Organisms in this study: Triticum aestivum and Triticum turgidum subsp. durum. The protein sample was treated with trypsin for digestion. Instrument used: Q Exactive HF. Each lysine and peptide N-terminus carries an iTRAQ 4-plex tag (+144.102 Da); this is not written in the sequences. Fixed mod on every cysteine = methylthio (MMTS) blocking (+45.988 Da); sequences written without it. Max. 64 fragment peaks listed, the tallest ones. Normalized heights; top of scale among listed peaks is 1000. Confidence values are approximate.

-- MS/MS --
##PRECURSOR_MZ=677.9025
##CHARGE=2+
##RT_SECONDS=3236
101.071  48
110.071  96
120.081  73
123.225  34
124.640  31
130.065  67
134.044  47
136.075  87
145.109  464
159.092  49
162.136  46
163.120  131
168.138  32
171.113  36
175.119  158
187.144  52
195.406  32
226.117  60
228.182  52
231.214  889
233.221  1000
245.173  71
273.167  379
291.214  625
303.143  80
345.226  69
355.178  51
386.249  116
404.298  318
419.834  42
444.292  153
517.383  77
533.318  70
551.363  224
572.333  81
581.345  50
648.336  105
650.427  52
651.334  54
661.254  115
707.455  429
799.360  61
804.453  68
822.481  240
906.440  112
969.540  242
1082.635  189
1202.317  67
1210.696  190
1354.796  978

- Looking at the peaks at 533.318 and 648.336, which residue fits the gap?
  With a residue mass of 115.027, asparagine (N) with deamidation matches the gap of 115.018.

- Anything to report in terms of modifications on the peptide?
  Yes, modified as follows: deamidation on N4.

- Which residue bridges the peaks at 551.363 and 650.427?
  The difference is 99.064, which corresponds to valine (V), residue mass 99.068.

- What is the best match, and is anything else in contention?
  QIFN[+0.9840]GVFLK, probability 0.99

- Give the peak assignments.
    291.214 y1 +K
  404.298 y2 +L
  551.363 y3 +F
  650.427 y4 +V
  707.455 y5 +G
  822.481 y6 +N[+0.9840]
  969.540 y7 +F
  1082.635 y8 +I
  273.167 b1 +Q
  386.249 b2 +I
  533.318 b3 +F
  648.336 b4 +N[+0.9840]
  245.173 a1
  1354.796 p
  101.071 Q immonium
  120.081 F immonium
  145.109 tag ion

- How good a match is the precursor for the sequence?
  Theoretical m/z 677.9023; mass error +0.3 ppm.

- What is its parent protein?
  60S ribosomal protein L7 (TRITD_2Av1G250930, A0A9R1P3L3, Triticum turgidum), residues 215 to 223; it is shared, with other genes numbering 9.

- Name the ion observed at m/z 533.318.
  m/z 533.318 represents b3, namely the first 3 residues (QIF), charge 1+.

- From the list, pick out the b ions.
  b1, b2, b3 and b4.